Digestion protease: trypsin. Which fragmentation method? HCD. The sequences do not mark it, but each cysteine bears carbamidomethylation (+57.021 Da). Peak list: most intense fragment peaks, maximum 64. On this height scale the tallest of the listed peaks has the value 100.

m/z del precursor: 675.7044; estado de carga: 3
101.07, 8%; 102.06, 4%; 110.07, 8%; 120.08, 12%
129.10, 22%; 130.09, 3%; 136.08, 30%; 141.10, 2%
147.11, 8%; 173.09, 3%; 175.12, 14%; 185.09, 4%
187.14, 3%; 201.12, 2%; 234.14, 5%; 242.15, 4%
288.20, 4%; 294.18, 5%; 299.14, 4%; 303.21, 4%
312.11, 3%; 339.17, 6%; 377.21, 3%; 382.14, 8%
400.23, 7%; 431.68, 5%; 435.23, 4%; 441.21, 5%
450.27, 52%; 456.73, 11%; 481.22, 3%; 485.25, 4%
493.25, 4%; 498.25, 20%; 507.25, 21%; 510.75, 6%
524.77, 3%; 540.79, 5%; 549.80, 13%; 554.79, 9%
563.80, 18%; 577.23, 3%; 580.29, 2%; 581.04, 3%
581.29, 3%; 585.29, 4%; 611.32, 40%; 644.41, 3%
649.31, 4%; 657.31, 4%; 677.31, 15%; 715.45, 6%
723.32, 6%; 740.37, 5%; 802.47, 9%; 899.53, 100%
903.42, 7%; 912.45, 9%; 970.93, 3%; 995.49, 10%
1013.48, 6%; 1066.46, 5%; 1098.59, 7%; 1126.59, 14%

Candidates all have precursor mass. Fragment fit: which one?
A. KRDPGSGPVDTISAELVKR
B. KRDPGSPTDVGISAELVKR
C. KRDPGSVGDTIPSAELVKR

Pick C, KRDPGSVGDTIPSAELVKR.

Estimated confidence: very likely, 90%
Annotation: y8 = 899.53; y8++ = 450.27; b10++ = 507.25; b10-H2O++ = 498.25; b11++ = 563.80; b11 = 1126.59; y1 = 175.12; b9++ = 456.73; b10-H2O = 995.49; b11-H2O++ = 554.79; b9 = 912.45; y7 = 802.47; b3 = 400.23; a11 = 1098.59; y6 = 715.45; imm E = 102.06; internal PS = 185.09; y2 = 303.21; y5 = 644.41